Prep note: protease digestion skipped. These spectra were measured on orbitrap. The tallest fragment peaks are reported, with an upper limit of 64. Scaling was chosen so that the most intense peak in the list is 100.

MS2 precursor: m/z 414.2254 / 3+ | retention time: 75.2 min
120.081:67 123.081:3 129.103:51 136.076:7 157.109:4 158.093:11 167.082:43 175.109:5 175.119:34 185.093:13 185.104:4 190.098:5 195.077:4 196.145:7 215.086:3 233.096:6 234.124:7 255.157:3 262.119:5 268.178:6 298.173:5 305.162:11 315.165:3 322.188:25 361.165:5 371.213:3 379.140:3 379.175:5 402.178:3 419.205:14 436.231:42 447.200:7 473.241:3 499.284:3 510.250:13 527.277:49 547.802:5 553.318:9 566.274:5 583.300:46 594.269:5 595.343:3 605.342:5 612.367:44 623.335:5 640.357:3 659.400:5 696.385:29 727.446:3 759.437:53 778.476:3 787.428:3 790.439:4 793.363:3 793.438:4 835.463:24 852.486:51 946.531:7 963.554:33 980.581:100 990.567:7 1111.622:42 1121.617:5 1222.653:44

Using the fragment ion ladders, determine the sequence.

The precursor ion (m/z 414.2254, charge 3+) has a neutral mass of 1239.654 Da.

The y ladder begins at 19.018 (water plus a proton) and is read from the C-terminus:
y1 175.119: +156.101 = R
y2 322.188: +147.069 = F
y3 436.231: +114.043 = N
y4 583.300: +147.069 = F
y5 696.385: +113.085 = L/I
y6 852.486: +156.101 = R
y7 980.581: +128.095 = K
y8 1111.622: +131.041 = M
From the end of the y ladder to the whole peptide (MH+): 129.04 = E

Peptide matched to the spectrum: EMKRIFNFR, computed mass 1239.655 Da. The mass differences alone cannot distinguish L from I.

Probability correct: 99%
Fragment assignments: [(120.08, "imm F"), (157.11, "y1-H2O"), (158.09, "y1-NH3"), (175.12, "y1"), (233.10, "a2"), (234.12, "int FN-CO"), (262.12, "int FN"), (305.16, "y2-NH3"), (322.19, "y2"), (371.21, "y8^3"), (419.21, "y3-NH3"), (436.23, "y3"), (527.28, "b4-H2O"), (547.80, "y8-NH3^2"), (566.27, "y4-NH3"), (583.30, "y4"), (640.36, "b5-H2O"), (696.39, "y5"), (787.43, "b6-H2O"), (835.46, "y6-NH3"), (852.49, "y6"), (963.55, "y7-NH3"), (980.58, "y7"), (1111.62, "y8")]